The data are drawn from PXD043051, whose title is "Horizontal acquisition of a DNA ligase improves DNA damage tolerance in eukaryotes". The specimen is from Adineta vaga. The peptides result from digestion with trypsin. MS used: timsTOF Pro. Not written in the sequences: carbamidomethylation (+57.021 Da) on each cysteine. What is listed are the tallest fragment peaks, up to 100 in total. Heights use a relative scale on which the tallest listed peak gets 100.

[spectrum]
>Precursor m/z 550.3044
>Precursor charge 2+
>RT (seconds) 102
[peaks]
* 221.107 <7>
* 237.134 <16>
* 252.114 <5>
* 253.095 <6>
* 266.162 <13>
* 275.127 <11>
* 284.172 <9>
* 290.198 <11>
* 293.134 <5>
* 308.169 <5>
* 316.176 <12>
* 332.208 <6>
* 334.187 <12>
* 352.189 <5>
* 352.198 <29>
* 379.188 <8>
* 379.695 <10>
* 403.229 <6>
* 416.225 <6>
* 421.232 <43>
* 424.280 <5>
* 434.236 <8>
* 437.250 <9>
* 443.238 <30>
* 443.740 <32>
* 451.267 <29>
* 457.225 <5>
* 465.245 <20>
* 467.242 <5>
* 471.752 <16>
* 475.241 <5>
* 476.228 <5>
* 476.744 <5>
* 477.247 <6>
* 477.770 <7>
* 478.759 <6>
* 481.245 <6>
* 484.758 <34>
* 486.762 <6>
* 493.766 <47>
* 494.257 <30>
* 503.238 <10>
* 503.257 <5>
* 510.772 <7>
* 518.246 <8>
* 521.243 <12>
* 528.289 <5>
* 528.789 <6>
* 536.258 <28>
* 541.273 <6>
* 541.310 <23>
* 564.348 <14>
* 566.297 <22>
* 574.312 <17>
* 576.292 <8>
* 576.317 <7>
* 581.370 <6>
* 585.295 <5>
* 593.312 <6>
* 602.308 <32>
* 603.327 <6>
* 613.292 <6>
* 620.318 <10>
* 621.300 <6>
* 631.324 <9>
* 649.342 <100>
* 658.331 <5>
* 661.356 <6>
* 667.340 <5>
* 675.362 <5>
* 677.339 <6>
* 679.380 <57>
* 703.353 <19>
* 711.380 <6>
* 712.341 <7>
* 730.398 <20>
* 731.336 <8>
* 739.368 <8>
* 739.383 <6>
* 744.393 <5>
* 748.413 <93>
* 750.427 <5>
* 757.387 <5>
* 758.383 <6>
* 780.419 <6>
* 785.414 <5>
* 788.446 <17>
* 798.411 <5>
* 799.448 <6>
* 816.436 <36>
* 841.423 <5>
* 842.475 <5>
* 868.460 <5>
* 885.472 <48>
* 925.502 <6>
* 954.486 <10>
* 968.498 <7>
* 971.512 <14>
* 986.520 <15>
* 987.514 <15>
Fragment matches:
284.172  y(2)
421.232  y(3)
536.258  y(4)
649.342  y(5)
748.413  y(6)
885.472  y(7)
443.238  y(7)++
986.520  y(8)
493.766  y(8)++
352.198  b(3)
451.267  b(4)
564.348  b(5)
679.380  b(6)
816.436  b(7)
477.247  b(8)++
266.162  y(2)-H2O
518.246  y(4)-H2O
730.398  y(6)-H2O
434.236  y(7)-H2O++
968.498  y(8)-H2O
484.758  y(8)-H2O++
334.187  b(3)-H2O
788.446  a(7)
237.134  HV internal
253.095  DH internal
275.127  HH internal
465.245  HVID internal
503.238  IDHH internal
443.740  y(7)++ iso1
Peptide call: ITHVIDHHK
Assignment confidence: 99%
PTMs: none; Monoisotopic mass: 1098.5934 Da; Precursor mass error: +0.7 ppm; Residues whose order the peaks leave open: none